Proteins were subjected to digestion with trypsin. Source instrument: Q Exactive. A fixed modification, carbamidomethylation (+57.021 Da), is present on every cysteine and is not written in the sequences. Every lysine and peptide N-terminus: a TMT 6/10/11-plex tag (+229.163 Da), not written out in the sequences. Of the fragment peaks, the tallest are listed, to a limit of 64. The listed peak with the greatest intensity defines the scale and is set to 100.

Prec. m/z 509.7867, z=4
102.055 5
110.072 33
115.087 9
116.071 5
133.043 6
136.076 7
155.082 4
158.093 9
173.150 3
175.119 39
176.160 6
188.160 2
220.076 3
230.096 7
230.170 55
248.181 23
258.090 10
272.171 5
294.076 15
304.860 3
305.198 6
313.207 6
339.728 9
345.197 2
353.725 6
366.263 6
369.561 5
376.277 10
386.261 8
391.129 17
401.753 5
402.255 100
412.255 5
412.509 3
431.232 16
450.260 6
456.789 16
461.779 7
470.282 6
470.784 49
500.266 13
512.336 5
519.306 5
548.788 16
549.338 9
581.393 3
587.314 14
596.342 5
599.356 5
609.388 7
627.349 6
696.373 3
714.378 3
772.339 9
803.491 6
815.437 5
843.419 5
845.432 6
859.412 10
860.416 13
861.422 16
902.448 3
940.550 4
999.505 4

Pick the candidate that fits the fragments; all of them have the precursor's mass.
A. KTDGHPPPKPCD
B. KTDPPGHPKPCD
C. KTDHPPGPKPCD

C

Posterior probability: 0.99
Ions assigned:
110.072	imm. H
133.043	imm. C(cam)
155.082	internal PG
230.096	internal PC-CO
230.170	intact tag
258.090	internal PC
294.076	y2
391.129	y3
402.255	b3++
461.779	b4-H2O++
470.784	b4++
500.266	y7++
512.336	internal GPK
519.306	b5++
548.788	y8++
549.338	b9+++
596.342	b7++
609.388	internal PGPK
803.491	b3
845.432	y5
902.448	y6
940.550	b4
999.505	y7